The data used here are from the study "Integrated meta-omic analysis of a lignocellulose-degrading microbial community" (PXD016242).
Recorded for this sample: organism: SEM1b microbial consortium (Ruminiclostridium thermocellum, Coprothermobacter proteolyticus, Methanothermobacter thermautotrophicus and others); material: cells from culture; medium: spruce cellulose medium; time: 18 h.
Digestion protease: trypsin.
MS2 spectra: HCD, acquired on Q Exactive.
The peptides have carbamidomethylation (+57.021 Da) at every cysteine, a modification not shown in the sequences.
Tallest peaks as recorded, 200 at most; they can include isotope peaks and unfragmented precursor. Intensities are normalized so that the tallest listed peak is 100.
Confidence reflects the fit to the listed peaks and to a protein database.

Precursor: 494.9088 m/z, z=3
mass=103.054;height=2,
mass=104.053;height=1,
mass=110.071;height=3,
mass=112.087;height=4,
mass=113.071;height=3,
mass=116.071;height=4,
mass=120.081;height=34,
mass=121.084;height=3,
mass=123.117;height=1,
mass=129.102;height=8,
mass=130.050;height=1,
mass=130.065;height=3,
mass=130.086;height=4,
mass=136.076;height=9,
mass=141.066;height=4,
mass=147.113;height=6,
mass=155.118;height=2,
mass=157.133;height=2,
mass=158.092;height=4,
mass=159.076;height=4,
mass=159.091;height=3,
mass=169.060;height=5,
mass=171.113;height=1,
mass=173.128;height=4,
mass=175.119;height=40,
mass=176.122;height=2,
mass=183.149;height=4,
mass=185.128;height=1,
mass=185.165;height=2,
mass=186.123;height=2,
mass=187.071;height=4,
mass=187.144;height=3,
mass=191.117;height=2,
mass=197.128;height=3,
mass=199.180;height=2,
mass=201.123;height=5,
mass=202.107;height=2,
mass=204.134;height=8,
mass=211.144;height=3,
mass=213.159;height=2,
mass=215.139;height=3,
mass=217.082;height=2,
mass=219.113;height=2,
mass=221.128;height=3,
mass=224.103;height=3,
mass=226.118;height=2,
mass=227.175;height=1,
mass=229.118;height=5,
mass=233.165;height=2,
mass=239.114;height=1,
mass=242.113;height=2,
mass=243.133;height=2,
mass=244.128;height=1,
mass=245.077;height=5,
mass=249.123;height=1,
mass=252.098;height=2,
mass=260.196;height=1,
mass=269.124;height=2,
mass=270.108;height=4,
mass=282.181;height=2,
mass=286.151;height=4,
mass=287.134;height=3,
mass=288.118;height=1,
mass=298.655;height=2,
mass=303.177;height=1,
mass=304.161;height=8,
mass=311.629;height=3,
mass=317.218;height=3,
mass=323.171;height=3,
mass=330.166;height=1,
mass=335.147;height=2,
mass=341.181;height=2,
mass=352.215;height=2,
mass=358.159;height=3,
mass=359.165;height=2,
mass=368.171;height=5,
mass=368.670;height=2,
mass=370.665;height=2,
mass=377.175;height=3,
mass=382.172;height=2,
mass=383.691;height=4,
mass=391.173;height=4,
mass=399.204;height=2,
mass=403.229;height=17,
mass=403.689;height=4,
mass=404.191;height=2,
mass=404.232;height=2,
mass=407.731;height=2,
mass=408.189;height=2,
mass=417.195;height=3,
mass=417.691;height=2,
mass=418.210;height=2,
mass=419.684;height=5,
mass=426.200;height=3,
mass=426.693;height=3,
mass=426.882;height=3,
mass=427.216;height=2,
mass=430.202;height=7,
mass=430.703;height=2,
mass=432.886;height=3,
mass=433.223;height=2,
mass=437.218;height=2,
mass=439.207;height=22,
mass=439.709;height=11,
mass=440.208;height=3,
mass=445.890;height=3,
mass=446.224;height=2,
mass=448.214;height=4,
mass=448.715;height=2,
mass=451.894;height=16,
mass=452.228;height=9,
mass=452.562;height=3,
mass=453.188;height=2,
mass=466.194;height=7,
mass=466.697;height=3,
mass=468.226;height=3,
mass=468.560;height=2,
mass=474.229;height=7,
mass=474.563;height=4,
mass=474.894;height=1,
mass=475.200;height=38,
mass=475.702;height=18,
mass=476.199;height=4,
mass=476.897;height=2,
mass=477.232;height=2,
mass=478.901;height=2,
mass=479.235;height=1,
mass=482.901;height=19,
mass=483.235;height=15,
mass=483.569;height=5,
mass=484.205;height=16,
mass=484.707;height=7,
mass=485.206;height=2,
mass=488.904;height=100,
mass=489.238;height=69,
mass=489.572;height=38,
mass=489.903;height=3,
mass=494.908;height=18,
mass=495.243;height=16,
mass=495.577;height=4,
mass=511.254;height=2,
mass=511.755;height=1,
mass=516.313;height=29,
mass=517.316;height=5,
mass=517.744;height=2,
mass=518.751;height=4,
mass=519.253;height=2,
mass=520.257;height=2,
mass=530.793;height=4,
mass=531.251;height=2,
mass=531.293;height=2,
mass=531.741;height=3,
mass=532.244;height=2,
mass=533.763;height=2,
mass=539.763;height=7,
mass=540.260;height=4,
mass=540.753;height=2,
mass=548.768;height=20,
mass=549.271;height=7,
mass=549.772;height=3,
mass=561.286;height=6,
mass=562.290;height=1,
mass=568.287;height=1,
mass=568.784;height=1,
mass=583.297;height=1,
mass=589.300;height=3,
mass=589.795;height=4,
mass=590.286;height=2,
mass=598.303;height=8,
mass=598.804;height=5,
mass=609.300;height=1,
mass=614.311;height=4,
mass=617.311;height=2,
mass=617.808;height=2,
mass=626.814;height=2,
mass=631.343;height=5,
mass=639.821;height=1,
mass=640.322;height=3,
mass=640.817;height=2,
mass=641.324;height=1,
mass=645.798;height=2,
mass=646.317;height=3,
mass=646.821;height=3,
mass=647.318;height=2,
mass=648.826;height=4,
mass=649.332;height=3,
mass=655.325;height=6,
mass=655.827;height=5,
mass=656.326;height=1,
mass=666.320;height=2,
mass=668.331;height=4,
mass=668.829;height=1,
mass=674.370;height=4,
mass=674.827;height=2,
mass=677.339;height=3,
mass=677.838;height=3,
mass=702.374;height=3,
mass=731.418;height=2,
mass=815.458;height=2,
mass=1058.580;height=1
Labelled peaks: no assignments
Ranking: unknown
Observed mass: 1481.705 Da